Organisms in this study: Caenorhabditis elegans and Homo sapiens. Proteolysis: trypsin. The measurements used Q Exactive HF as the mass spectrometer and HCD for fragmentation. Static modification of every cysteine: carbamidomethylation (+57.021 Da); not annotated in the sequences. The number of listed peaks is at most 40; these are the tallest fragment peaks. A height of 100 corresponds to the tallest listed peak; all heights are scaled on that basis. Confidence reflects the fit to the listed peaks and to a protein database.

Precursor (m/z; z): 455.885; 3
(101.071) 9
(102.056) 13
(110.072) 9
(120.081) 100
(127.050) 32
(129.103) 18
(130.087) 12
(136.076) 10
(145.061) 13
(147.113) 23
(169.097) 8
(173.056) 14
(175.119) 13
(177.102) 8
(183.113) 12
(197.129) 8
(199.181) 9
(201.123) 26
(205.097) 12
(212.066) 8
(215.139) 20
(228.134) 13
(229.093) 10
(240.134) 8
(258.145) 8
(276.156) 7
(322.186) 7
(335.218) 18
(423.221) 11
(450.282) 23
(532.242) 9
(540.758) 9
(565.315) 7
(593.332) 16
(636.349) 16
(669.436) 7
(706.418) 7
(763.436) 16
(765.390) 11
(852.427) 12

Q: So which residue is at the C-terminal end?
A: K, that is, lysine.

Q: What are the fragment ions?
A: 102.056 [immonium E], 120.081 [immonium F], 129.103 [y1-H2O], 130.087 [y1-NH3], 145.061 [a2], 147.113 [y1], 173.056 [b2], 228.134 [int(LN)], 229.093 [int(NN)], 258.145 [a3], 450.282 [y3], 532.242 [y9-NH3++], 540.758 [y9++], 565.315 [y4], 636.349 [y5], 765.390 [y6], 852.427 [y7]

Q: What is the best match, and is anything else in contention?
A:
1. GDLNNSEADFRK [confident]

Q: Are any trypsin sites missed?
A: Missed cleavage count: 1; located after R11.

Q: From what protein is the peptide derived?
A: Small ribosomal subunit protein eS1 (rps-3A, P48154, Caenorhabditis elegans), residues 70 to 81.

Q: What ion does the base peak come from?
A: Ion: immonium F. m/z: 120.081. Corresponds to the immonium ion of phenylalanine.

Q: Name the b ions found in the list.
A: b2.